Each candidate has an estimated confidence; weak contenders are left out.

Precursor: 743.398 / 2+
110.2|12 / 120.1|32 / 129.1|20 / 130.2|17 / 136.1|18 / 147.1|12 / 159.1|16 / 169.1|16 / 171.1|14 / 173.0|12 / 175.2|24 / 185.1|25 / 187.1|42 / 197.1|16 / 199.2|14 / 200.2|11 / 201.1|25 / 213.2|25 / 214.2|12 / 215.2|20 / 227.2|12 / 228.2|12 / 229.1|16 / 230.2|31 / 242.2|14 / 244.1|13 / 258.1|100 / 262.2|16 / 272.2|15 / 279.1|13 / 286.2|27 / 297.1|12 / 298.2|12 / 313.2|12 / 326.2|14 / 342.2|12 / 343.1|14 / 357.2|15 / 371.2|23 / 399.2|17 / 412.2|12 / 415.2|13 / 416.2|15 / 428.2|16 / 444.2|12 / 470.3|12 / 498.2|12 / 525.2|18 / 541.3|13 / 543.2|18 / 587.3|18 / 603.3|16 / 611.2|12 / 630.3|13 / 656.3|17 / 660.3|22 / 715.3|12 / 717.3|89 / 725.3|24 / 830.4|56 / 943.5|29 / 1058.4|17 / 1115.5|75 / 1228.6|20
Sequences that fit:
  AWIGDLLGGPLMSR - 99%
Modified residues: none
Molecular formula: C67H108N18O18S
Bond coverage: 9 of 13
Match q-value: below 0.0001
Peak annotations: 262.2 y2 +SR, 603.3 y5 +PLM, 660.3 y6 +G, 717.3 y7 +G, 830.4 y8 +L, 943.5 y9 +L, 1058.4 y10 +D, 1115.5 y11 +G, 1228.6 y12 +I, 258.1 b2 +AW, 371.2 b3 +I, 428.2 b4 +G, 543.2 b5 +D, 656.3 b6 +L, 525.2 b5-H2O, 230.2 a2, 343.1 a3, 159.1 imm(W)

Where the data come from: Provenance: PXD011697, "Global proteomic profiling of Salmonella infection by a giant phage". Species sampled: Salmonella phage SPN3US. Recorded for this sample: material: cells; medium: M9CA medium with glucose. Digested with trypsin. Instrument of acquisition: Orbitrap Fusion Lumos. The fragment scans are low resolution (about ±0.5 m/z).